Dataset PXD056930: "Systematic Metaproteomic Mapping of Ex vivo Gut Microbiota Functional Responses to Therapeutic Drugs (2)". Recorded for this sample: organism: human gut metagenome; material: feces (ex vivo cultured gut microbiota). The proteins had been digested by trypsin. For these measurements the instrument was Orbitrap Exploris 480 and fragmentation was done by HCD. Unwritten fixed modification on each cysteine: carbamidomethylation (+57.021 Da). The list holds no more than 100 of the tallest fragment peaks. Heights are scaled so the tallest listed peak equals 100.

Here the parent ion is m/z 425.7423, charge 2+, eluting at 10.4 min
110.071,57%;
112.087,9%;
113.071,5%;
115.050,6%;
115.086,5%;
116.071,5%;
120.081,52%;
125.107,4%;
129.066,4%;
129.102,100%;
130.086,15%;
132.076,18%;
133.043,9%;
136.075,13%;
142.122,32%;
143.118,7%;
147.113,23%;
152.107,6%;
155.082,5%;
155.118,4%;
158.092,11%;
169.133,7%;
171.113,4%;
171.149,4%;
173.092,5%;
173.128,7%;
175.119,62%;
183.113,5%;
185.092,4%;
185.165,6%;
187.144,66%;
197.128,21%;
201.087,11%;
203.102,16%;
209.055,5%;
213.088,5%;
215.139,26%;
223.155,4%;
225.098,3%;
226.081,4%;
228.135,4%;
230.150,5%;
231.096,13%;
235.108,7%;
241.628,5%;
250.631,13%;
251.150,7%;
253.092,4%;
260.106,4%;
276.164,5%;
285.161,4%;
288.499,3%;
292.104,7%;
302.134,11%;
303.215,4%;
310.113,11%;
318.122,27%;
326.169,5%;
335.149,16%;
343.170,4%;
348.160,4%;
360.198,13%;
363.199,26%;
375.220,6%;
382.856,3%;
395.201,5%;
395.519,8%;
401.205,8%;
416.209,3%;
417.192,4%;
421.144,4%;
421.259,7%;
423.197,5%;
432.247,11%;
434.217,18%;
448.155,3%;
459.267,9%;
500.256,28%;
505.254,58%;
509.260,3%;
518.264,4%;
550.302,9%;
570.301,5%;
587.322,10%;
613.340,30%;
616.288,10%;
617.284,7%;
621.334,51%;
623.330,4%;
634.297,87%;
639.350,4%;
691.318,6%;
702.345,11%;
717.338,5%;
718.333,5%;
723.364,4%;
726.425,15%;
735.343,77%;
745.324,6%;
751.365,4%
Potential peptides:
  TKAEFVR	65%
Neutral mass: 849.470 Da
What each peak is: y1 (175.119) | Imm-F (120.081) | y5 (621.334) | y1-NH3 (158.092) | y4 (550.302) | Imm-R-NH3 (112.087) | y3 (421.259) | y6^2 (375.220) | b2 (230.150)
Probably co-isolated: NQGDHLLHSTR (3+), giving y3 (363.199) | y4 (500.256) | y5 (613.340) | y6 (726.425)